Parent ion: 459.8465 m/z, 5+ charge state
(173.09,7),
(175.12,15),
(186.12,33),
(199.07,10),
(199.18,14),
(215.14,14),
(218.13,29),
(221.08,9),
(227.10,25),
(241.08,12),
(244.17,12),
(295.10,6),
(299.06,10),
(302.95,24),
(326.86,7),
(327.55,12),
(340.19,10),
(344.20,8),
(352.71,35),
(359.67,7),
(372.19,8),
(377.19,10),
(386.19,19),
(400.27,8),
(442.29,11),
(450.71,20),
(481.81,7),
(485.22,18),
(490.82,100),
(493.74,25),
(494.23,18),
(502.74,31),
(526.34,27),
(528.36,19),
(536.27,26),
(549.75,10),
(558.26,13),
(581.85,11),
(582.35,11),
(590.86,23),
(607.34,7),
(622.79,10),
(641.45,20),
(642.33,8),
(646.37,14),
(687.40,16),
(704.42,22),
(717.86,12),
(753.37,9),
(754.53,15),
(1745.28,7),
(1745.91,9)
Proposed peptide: RKNQDEESQEAPELLKRPK
Confidence: 0.99
PTMs: none
Molecular formula: C96H163N31O34
Calculated monoisotopic mass: 2294.1979 Da
Error: -0.8 ppm
Matched intensity: 53%
Cleavages seen: 13 of 18
Organism: Homo sapiens
Fragment assignments:
PE internal: 227.10
y2: 244.17
y8^3: 327.55
PEL internal: 340.19
b6-18^2: 377.19
b6^2: 386.19
y3: 400.27
y7^2: 442.29
b7^2: 450.71
y8-18^2: 481.81
b8-18^2: 485.22
y8^2: 490.82
b8^2: 494.23
y9^2: 526.34
y4: 528.36
b9-17^2: 549.75
b9^2: 558.26
y10-18^2: 581.85
y10-17^2: 582.35
y10^2: 590.86
b10^2: 622.79
y5: 641.45
b5: 642.33
y11-17^2: 646.37
b6-18: 753.37
y6: 754.53

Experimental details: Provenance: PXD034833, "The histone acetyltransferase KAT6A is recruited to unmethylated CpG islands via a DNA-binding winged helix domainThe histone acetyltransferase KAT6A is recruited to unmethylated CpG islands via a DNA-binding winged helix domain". organism=Homo sapiens. Sample conditions: strain: HEK293; material: cells; extract: FLAG immunoprecipitation. The proteins had been digested by trypsin. Which instrument and fragmentation? Q Exactive HF and HCD.